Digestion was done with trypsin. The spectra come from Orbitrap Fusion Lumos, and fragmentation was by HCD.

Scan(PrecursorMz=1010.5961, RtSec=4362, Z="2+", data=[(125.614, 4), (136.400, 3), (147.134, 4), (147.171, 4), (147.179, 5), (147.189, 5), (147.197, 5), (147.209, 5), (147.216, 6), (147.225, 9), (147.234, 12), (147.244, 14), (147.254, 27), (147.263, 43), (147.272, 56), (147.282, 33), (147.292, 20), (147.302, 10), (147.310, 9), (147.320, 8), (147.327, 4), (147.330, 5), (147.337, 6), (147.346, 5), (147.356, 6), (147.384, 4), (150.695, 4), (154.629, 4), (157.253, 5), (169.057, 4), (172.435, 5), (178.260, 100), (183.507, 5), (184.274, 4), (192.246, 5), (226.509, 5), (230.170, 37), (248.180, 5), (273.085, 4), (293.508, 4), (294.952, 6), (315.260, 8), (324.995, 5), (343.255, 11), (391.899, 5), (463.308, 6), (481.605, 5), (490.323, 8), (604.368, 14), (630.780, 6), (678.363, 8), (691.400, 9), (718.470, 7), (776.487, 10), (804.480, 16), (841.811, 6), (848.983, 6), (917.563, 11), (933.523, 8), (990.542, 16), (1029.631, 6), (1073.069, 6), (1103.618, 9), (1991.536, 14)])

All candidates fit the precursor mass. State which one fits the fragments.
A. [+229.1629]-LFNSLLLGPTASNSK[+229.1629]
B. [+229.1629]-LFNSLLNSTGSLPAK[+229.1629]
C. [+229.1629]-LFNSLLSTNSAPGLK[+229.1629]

Option A: [+229.1629]-LFNSLLLGPTASNSK[+229.1629].

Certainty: secure
Marked peaks:
230.170  cleaved tag
804.480  b5
990.542  y8
604.368  b3
343.255  b1
917.563  b6
776.487  a5
1103.618  y9
691.400  b4
933.523  y7
490.323  b2
315.260  a1
463.308  y2